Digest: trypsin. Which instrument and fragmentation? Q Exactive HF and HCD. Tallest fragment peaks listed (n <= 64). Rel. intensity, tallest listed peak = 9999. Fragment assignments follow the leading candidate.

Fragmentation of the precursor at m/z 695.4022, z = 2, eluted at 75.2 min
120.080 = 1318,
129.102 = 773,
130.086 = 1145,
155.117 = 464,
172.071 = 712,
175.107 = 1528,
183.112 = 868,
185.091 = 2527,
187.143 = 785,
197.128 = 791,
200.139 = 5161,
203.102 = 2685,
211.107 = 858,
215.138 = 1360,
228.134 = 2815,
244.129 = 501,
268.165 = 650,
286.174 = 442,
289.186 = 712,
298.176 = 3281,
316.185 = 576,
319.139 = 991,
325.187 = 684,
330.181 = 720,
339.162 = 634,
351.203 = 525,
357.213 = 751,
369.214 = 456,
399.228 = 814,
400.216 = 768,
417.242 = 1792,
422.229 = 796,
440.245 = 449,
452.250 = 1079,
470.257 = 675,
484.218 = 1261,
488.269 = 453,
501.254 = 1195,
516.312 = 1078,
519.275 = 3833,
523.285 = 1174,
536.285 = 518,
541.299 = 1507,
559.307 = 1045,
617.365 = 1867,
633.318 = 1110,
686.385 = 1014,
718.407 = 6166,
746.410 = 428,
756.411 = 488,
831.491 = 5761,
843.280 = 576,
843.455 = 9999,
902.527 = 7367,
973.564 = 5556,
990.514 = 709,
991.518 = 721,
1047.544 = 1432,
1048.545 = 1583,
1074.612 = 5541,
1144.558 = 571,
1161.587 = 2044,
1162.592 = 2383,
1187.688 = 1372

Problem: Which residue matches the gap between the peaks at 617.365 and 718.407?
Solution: The peaks are 101.042 apart, matching threonine (T) with residue mass 101.048.

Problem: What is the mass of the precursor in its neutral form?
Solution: Taking the proton mass 1.00728 off the m/z and then multiplying by 2 gives 1388.790 Da.

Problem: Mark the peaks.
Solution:
129.102  y1-18
130.086  y1-17
175.107  a2
185.091  b2-18
187.143  int. TL-28
197.128  int. TL-18
200.139  y2-18
203.102  b2
215.138  int. TL
228.134  int. VQ
244.129  int. TAA
268.165  int. LTA-18
286.174  int. LTA
289.186  y3
298.176  b3-18
316.185  b3
357.213  int. LTAA
400.216  y4-17
470.257  b5-18
488.269  b5
516.312  y5
541.299  b6-18
559.307  b6
617.365  y6
718.407  y7
831.491  y8
902.527  y9
1074.612  y11
1187.688  y12

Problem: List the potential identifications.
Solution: TTLTAAITTVQAAK - 0.99

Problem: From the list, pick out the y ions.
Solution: y3, y5, y6, y7, y8, y9, y11 and y12.

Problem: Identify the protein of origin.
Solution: Elongation factor Tu (tuf, A0A9E4JWK0, Candidatus Thiodiazotropha), residues 26 to 39.

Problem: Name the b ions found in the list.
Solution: b2, b3, b5 and b6.